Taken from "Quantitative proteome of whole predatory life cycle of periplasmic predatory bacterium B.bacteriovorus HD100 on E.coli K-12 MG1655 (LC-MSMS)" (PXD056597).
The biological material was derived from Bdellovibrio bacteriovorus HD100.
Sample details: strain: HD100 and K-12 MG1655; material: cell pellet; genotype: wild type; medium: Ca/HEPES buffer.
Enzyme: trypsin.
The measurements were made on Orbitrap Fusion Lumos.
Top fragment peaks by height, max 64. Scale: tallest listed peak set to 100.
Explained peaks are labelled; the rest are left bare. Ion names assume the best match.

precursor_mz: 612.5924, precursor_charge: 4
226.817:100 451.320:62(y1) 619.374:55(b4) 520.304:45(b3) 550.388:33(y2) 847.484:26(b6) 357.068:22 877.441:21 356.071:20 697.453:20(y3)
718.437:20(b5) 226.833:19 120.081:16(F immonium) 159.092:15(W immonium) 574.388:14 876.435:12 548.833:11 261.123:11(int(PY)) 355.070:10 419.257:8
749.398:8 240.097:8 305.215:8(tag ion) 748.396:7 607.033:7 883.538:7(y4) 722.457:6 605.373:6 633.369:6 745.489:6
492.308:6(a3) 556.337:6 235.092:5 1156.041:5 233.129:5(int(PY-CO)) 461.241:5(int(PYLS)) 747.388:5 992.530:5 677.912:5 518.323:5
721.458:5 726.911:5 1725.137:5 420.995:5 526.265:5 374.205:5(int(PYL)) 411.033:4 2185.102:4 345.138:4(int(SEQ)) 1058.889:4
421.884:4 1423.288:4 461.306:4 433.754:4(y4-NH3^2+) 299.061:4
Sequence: (tmtpro)-SGAVVEPYLSEQWFVK(tmtpro), high, 99%
Modifications: a TMTpro tag on the N-terminus and a TMTpro tag on K16; Share of listed intensity explained: 48%; Bond coverage: 8 of 15; Protein's organism: Bdellovibrio bacteriovorus; Measured neutral mass: 2446.340 Da; Residues whose order the peaks leave open: S1-A3, P7-Q12